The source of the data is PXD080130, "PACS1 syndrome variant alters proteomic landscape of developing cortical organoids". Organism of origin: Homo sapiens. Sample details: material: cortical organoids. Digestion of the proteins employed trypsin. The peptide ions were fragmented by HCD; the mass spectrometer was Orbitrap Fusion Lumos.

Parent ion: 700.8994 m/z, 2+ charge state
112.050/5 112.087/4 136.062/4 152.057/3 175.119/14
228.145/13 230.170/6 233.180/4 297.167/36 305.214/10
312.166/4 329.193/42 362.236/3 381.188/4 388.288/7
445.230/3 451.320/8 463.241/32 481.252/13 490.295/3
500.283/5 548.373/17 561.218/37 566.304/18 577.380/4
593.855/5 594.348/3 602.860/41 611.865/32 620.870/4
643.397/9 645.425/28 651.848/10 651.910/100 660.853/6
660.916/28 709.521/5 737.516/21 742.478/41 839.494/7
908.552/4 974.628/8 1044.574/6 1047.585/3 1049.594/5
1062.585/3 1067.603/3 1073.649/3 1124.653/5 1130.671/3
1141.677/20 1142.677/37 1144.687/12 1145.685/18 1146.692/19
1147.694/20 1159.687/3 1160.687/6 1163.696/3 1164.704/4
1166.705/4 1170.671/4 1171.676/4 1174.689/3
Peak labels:
175.119: y1 +R
329.193: y3 +PG
737.516: b1 +(tmtpro)-K(tmtpro)
312.166: y3-NH3
566.304: y6-H3PO4
974.628: b4-H3PO4
709.521: a1
651.910: prec-H3PO4^2
112.087: immonium R-NH3
305.214: tag ion
Proposed sequence: (tmtpro)-K(tmtpro)PAS(ph)PGR
Estimated probability: 0.90
Mods: a TMTpro tag on the N-terminus, a TMTpro tag on K1 and phosphorylation on S4 | Chemical formula: C46[13C]14H104N13[15N]4O18P | Theoretical neutral mass: 1399.7834 Da | Protein match: Zinc finger protein 219 (ZNF219, Q9P2Y4) | Species: Homo sapiens | Precursor neutral mass: 1399.784 Da